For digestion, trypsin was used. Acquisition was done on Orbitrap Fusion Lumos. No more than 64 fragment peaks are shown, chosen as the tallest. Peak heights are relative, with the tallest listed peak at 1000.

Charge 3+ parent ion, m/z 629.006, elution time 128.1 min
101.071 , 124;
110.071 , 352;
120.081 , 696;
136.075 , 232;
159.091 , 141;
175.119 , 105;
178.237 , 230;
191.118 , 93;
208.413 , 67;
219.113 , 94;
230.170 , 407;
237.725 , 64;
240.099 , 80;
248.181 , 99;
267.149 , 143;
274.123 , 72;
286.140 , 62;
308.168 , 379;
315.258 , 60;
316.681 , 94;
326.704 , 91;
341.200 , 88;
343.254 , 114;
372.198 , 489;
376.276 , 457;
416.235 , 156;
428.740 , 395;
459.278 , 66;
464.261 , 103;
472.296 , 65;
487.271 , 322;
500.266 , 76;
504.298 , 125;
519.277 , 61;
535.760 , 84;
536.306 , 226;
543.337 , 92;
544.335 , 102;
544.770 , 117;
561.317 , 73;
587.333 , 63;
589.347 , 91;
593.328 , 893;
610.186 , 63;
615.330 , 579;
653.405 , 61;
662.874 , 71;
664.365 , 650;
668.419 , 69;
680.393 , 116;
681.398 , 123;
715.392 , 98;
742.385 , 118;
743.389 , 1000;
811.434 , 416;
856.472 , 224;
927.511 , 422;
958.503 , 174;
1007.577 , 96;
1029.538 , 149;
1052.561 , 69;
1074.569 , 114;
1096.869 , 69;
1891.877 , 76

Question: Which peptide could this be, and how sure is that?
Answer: [+229.1629]-DAAQQIAFFAGC[+57.0215]K[+229.1629] (very strong)

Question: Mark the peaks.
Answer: 101.071 [imm Q], 120.081 [imm F], 191.118 [internal AF-CO], 219.113 [internal AF], 230.170 [tag ion], 376.276 [y1], 416.235 [b2], 459.278 [a3], 487.271 [b3], 519.277 [y2-NH3], 536.306 [y2], 587.333 [a4], 593.328 [y3], 615.330 [b4], 664.365 [y4], 715.392 [a5], 743.389 [b5], 811.434 [y5], 856.472 [b6], 927.511 [b7], 958.503 [y6], 1029.538 [y7], 1074.569 [b8]

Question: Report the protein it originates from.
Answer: Carboxylic ester hydrolase (CES1, A0ABI7W0T3), residues 240 to 252 (shared; other genes: 1).

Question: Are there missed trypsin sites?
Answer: None were missed.